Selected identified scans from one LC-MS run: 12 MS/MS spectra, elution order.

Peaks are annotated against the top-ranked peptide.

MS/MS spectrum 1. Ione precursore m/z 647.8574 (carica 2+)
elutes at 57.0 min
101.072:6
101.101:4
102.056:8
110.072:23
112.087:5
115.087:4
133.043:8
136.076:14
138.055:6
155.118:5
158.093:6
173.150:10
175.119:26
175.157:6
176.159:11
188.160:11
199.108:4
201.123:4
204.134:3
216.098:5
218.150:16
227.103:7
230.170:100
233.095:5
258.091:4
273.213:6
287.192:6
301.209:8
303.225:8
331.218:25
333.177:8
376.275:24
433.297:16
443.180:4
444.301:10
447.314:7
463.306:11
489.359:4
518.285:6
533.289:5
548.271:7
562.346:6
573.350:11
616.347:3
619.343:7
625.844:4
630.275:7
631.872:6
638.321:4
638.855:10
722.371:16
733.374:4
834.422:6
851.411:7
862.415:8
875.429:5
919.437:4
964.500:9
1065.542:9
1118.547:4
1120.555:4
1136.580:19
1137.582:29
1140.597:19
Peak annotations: 102.056 (E immonium); 133.043 (C(cam) immonium); 230.170 (whole tag); 303.225 (a1); 331.218 (b1); 376.275 (y1); 433.297 (y2); 444.301 (b2); 573.350 (b3); 638.855 (prec-H2O(2+)); 722.371 (y4); 733.374 (b4); 834.422 (a5); 851.411 (y5); 862.415 (b5); 919.437 (b6); 964.500 (y6)
Peptide matches: {"[+229.1629]-TLEC[+57.0215]EGK[+229.1629]": "99%"}
Termini: one end was not made by the enzyme; Order not shown by the fragments: none

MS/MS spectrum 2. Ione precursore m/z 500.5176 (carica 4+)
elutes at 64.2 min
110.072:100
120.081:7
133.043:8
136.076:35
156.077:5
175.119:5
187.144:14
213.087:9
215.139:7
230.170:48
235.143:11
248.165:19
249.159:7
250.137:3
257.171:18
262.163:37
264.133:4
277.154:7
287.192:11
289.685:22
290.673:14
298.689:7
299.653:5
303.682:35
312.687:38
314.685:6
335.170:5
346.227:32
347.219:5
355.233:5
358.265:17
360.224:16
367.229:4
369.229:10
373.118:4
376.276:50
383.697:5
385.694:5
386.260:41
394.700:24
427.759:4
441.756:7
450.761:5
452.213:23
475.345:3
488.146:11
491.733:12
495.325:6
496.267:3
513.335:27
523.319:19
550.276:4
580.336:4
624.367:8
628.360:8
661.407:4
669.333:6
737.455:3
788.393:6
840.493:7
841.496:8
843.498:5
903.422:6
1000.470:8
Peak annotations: 110.072 (H immonium); 133.043 (C(cam) immonium); 136.076 (Y immonium); 187.144 (int. TL-CO); 213.087 (int. PN[+0.9840]); 215.139 (int. TL); 230.170 (whole tag); 249.159 (int. LY-CO); 257.171 (y2(2+)); 262.163 (b3(2+)); 277.154 (int. LY); 287.192 (b1); 303.682 (b4-H2O(2+)); 312.687 (b4(2+)); 314.685 (y3(2+)); 358.265 (a2); 360.224 (b5-H2O(2+)); 369.229 (b5(2+)); 373.118 (int. PN[+0.9840]C[+57.0215]); 376.276 (y1); 385.694 (y4-H2O(2+)); 386.260 (b2); 394.700 (y4(2+)); 441.756 (b6-H2O(2+)); 450.761 (b6(2+)); 452.213 (y5(2+)); 488.146 (int. PN[+0.9840]C[+57.0215]D); 491.733 (y6-H2O(2+)); 495.325 (a3); 513.335 (y2); 523.319 (b3); 550.276 (y7(2+)); 624.367 (b4); 628.360 (y3); 737.455 (b5); 788.393 (y4); 903.422 (y5); 1000.470 (y6)
Peptide matches: {"[+229.1629]-GVHTLYVPN[+0.9840]C[+57.0215]DHK[+229.1629]": "99%"}
Protein match: Insulin-like growth factor-binding protein 6 (IGFBP6, A0A8P0NSQ8); Order not shown by the fragments: none

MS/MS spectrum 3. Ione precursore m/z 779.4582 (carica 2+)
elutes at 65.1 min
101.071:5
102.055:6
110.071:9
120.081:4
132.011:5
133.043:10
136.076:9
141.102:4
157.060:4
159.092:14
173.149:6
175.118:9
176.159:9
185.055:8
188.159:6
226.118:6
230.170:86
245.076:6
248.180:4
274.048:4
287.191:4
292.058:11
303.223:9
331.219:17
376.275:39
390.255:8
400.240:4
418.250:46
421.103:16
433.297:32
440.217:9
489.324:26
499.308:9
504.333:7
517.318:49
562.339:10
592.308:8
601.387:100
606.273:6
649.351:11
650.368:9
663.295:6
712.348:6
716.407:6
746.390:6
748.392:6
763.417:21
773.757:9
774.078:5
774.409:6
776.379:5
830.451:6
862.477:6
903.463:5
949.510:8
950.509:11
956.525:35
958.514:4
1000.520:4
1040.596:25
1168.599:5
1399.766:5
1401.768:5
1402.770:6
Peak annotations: 101.071 (Q immonium); 226.118 (int. PQ); 230.170 (whole tag); 303.223 (a1); 331.219 (b1); 376.275 (y1); 390.255 (a2); 400.240 (b2-H2O); 418.250 (b2); 440.217 (int. PLND); 489.324 (a3); 499.308 (b3-H2O); 504.333 (y2); 517.318 (b3); 601.387 (y3); 716.407 (y4); 830.451 (y5); 956.525 (b7); 1040.596 (y7)
Peptide matches: {"[+229.1629]-TSVPLNDPQK[+229.1629] as its M+1 isotope": "99%"}
Protein match: Ganglioside GM2 activator (GM2A, A0A8C0QF58); Order not shown by the fragments: P4-L5

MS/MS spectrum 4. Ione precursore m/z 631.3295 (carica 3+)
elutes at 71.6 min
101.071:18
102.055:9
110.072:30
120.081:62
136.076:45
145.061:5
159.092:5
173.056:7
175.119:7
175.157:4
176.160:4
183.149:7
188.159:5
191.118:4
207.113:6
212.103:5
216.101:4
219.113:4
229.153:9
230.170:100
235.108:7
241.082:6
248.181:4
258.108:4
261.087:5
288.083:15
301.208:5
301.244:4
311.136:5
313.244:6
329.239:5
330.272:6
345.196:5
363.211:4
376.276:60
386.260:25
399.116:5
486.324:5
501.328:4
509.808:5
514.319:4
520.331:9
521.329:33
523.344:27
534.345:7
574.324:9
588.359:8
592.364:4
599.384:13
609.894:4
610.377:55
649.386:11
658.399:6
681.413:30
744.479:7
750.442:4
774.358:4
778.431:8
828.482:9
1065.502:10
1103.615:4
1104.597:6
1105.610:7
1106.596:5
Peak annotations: 101.071 (Q immonium); 102.055 (E immonium); 120.081 (F immonium); 136.076 (Y immonium); 145.061 (int. GD-CO); 173.056 (int. GD); 191.118 (int. FA-CO); 207.113 (int. SF-CO); 219.113 (int. FA); 230.170 (whole tag); 235.108 (int. SF); 258.108 (int. QE); 376.276 (y1); 486.324 (int. K[+229.1629]Q); 521.329 (b2); 523.344 (y2); 592.364 (y3-H2O); 610.377 (y3); 649.386 (b3); 681.413 (y4); 778.431 (b4); 828.482 (y5)
Peptide matches: {"YK[+229.1629]QENGDFASFK[+229.1629]": "90%"}
Order not shown by the fragments: Y1-K2, N5-D7

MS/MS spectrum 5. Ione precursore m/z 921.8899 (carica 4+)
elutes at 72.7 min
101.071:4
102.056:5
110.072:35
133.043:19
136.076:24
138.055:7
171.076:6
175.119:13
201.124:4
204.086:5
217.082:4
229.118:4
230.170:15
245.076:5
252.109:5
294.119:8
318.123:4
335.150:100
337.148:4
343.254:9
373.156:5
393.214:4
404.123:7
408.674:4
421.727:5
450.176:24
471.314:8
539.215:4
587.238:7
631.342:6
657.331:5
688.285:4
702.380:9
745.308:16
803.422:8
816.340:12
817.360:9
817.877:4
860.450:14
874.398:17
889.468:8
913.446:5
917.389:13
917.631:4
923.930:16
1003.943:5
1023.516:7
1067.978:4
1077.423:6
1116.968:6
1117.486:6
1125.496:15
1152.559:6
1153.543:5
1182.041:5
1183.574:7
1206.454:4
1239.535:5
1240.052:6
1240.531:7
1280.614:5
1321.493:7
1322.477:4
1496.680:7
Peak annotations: 101.071 (Q immonium); 102.056 (E immonium); 110.072 (H immonium); 133.043 (C(cam) immonium); 136.076 (Y immonium); 175.119 (y1); 201.124 (int. DI-CO); 217.082 (y3-NH3(2+)); 229.118 (int. DI); 230.170 (whole tag); 245.076 (int. DE); 252.109 (int. HN); 294.119 (y4(2+)); 318.123 (y2-NH3); 335.150 (y2); 343.254 (b1); 373.156 (y6(2+)); 404.123 (int. C[+57.0215]QD); 408.674 (y7(2+)); 450.176 (y3); 471.314 (b2); 539.215 (y9(2+)); 587.238 (y4); 631.342 (b3); 688.285 (y5); 702.380 (b4); 745.308 (y6); 803.422 (b5); 816.340 (y7); 860.450 (b6); 874.398 (b13(2+)); 917.389 (y8); 923.930 (b14(2+)); 1003.943 (b15(2+)); 1023.516 (b7); 1067.978 (b16(2+)); 1077.423 (y9); 1116.968 (b17-NH3(2+)); 1125.496 (b17(2+)); 1152.559 (b8); 1182.041 (b18(2+)); 1206.454 (y10); 1239.535 (b19(2+)); 1280.614 (b9); 1321.493 (y11); 1496.680 (b11)
Peptide matches: {"[+229.1629]-IQC[+57.0215]ATGYEQSEHNVC[+57.0215]QDIDEC[+57.0215]TAGTHN[+0.9840]C[+57.0215]R as its M+1 isotope": "90%"}
Protein match: EGF-containing fibulin-like extracellular matrix protein 1 (EFEMP1, A0A8I3NN27); Order not shown by the fragments: S10-E11, H12-N13

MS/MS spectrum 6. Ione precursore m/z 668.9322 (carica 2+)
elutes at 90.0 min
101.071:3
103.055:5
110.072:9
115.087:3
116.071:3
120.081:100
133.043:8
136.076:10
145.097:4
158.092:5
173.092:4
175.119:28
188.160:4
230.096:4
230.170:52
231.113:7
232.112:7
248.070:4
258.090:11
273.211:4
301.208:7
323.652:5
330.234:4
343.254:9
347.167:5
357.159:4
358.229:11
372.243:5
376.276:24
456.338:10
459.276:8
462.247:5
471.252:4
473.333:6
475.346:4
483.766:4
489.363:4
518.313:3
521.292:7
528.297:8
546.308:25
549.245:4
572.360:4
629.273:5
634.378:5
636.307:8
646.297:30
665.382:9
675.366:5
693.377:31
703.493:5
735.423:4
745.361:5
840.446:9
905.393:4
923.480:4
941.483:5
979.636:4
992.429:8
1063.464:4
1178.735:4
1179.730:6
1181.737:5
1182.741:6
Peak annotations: 101.071 (Q immonium); 136.076 (Y immonium); 230.170 (whole tag); 330.234 (a1); 358.229 (b1); 376.276 (y1); 489.363 (y2); 521.292 (b2); 634.378 (b3); 703.493 (y4); 735.423 (b4); 979.636 (y6)
Peptide matches: {"[+229.1629]-QYITLLK[+229.1629]": "85%"}
Termini: one end was not made by the enzyme; Order not shown by the fragments: none

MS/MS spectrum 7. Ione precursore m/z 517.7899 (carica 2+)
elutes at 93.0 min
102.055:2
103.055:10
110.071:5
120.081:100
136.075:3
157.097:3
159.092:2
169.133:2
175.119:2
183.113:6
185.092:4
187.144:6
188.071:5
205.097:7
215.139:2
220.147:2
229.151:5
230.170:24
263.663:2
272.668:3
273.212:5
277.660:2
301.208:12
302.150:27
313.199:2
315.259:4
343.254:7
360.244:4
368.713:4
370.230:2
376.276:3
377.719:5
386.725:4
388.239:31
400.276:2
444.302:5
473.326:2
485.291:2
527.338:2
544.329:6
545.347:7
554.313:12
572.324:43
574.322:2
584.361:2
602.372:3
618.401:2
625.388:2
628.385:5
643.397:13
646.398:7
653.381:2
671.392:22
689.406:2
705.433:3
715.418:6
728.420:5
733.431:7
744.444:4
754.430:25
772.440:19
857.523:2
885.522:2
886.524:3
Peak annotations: 159.092 (W immonium); 205.097 (y1); 230.170 (whole tag); 302.150 (y2); 315.259 (a1); 343.254 (b1); 444.302 (b2); 527.338 (b3-H2O); 545.347 (b3); 618.401 (a4); 628.385 (b4-H2O); 646.398 (b4); 705.433 (a5); 715.418 (b5-H2O); 733.431 (b5)
Peptide matches: {"[+229.1629]-ITTTSPW": "99%"}
Protein match: Phosphatidylcholine-sterol acyltransferase (SLC12A4, A0A8C0SJ23); Termini: one end was not made by the enzyme; Order not shown by the fragments: none

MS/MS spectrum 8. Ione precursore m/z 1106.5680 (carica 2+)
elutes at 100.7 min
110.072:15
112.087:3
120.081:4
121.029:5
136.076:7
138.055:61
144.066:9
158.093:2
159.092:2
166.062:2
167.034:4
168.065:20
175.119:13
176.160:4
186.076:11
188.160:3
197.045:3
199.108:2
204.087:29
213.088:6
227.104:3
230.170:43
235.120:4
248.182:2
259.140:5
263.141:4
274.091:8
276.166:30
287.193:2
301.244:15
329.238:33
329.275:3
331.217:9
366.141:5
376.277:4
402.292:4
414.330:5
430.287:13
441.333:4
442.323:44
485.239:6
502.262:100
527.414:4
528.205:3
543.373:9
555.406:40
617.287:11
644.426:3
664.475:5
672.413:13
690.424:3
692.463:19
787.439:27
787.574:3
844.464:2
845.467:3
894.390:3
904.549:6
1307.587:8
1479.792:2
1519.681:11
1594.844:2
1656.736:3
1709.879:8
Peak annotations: 110.072 (H immonium); 112.087 (R-NH3 immonium); 120.081 (F immonium); 158.093 (y1-NH3); 159.092 (W immonium); 175.119 (y1); 199.108 (int. PE-CO); 213.088 (int. PD); 227.104 (int. PE); 230.170 (whole tag); 235.120 (int. HP); 259.140 (y2-NH3); 276.166 (y2); 301.244 (a1); 329.238 (b1); 414.330 (a2); 442.323 (b2); 485.239 (y4-NH3); 502.262 (y4); 527.414 (a3); 528.205 (int. PDWE); 555.406 (b3); 617.287 (y5); 664.475 (a4); 692.463 (b4); 904.549 (b6); 1307.587 (y10); 1519.681 (y12); 1594.844 (b11); 1656.736 (y13); 1709.879 (b12)
Peptide matches: {"[+229.1629]-VIIHPDWEFLDDPETR as its M+1 isotope": "99%"}
Order not shown by the fragments: P5-D6, W7-D11, P13-E14

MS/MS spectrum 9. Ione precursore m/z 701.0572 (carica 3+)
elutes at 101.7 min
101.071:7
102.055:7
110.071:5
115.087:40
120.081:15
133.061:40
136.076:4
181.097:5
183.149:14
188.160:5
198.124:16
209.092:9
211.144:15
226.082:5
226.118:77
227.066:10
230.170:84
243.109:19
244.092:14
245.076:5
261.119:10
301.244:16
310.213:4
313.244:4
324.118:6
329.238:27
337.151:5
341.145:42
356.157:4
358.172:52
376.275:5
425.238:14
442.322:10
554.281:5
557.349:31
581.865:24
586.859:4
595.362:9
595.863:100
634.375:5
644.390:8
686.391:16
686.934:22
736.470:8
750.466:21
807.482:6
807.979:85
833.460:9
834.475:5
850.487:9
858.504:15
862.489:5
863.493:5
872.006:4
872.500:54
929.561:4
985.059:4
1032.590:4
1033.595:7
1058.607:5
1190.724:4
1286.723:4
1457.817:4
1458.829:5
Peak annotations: 101.071 (Q immonium); 102.055 (E immonium); 120.081 (F immonium); 133.061 (y1); 183.149 (int. PL-CO); 198.124 (int. PQ-CO); 211.144 (int. PL); 226.118 (int. PQ); 227.066 (int. DE-H2O); 230.170 (whole tag); 243.109 (y2-H2O); 244.092 (y2-NH3); 245.076 (int. DE); 261.119 (y2); 301.244 (a1); 310.213 (int. PLV); 329.238 (b1); 341.145 (y3-NH3); 358.172 (y3); 425.238 (int. PLVD); 442.322 (b2); 554.281 (int. PLVDE); 557.349 (b3); 586.859 (b6-H2O(2+)); 595.863 (b6(2+)); 634.375 (int. EFK[+229.1629]); 644.390 (b7(2+)); 686.391 (b4); 750.466 (b9(2+)); 807.979 (b10(2+)); 833.460 (b5); 863.493 (b11-H2O(2+)); 872.500 (b11(2+)); 985.059 (b13(2+)); 1190.724 (b6)
Peptide matches: {"[+229.1629]-VLDEFK[+229.1629]PLVDEPQN": "99%"}
Termini: one end was not made by the enzyme; Order not shown by the fragments: L8-V9

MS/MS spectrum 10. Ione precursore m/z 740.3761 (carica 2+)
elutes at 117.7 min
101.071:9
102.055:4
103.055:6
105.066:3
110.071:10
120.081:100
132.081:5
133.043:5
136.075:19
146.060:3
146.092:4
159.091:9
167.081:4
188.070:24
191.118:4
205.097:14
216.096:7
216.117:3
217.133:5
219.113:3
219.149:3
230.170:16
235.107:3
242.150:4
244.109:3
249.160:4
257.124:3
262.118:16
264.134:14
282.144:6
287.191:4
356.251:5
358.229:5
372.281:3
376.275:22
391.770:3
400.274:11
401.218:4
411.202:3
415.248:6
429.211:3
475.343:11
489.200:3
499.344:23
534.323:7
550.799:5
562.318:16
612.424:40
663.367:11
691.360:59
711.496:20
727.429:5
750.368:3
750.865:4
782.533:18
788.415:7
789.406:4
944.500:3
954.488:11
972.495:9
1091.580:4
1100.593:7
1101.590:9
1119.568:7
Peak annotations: 101.071 (Q immonium); 102.055 (E immonium); 120.081 (F immonium); 159.091 (W immonium); 205.097 (y1); 230.170 (whole tag); 235.107 (int. SF); 244.109 (y2-H2O); 262.118 (y2); 264.134 (int. PPS-H2O); 282.144 (int. PPS); 358.229 (b1); 415.248 (b2); 429.211 (int. PPSF); 534.323 (a3); 562.318 (b3); 663.367 (a4); 691.360 (b4); 788.415 (b5); 944.500 (a7); 954.488 (b7-H2O); 972.495 (b7); 1119.568 (b8)
Peptide matches: {"[+229.1629]-QGFEPPSFVGW": "99%"}
Termini: one end was not made by the enzyme; Order not shown by the fragments: P6-S7

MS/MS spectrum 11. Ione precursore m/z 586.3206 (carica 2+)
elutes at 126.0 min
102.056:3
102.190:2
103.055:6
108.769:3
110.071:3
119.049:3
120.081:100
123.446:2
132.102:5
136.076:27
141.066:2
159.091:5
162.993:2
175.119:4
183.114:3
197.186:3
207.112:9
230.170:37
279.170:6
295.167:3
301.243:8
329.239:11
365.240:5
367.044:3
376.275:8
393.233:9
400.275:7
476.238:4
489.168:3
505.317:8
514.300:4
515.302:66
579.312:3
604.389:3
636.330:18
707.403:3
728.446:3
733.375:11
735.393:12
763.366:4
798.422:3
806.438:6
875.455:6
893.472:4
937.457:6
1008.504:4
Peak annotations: 120.081 (F immonium); 132.102 (y1); 136.076 (Y immonium); 159.091 (W immonium); 230.170 (whole tag); 279.170 (y2); 365.240 (a1); 393.233 (b1); 579.312 (b2); 636.330 (b3); 806.438 (b5); 875.455 (b6-H2O); 893.472 (b6)
Peptide matches: {"[+229.1629]-YWGVASFL": "99%"}
Termini: one end was not made by the enzyme; Order not shown by the fragments: V4-A5

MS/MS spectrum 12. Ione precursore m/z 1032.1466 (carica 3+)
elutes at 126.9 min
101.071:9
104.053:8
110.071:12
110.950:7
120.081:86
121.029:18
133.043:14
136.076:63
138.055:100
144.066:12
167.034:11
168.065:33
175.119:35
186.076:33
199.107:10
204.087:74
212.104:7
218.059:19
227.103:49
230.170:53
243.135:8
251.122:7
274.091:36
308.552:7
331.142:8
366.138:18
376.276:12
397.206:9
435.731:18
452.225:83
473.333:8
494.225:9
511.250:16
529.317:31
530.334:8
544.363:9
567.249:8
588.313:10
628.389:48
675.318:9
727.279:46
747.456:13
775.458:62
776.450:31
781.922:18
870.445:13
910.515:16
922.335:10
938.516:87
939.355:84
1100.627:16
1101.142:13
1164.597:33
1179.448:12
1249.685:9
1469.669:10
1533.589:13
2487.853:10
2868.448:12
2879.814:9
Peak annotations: 104.053 (M immonium); 120.081 (F immonium); 133.043 (C(cam) immonium); 136.076 (Y immonium); 175.119 (y1); 199.107 (int. PE-CO); 218.059 (int. GC[+57.0215]); 227.103 (int. PE); 230.170 (whole tag); 243.135 (int. LE); 331.142 (int. IGC[+57.0215]); 397.206 (int. PELG); 452.225 (y3); 511.250 (int. PELGN); 529.317 (b3); 567.249 (y4); 628.389 (b4); 727.279 (y5); 747.456 (a5); 775.458 (b5); 922.335 (y7-NH3); 938.516 (b6); 939.355 (y7); 1164.597 (b8); 1533.589 (y12)
Peptide matches: {"[+229.1629]-GLEVFYPELGNIGC[+57.0215]MFVPDC[+57.0215]N[+0.9840]NYR": "90%"}
Order not shown by the fragments: G1-E3, P7-E8, L9-I12, G13-V17, P18-D19, N22-Y23

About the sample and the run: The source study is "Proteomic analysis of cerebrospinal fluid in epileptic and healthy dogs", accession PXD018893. Organism of origin: Canis lupus familiaris. CSF proteins (35 µg) reduced, alkylated, acetone-precipitated, trypsin-digested, TMT sixplex labelled with pooled internal standard; nanoLC on 50 cm PepMap C18, 120 min gradient, Q Exactive Plus positive mode DDA Top8 with HCD. Sample details: material: cerebrospinal fluid. Enzymatic digestion was performed using trypsin. Spectra were acquired on Q Exactive Plus.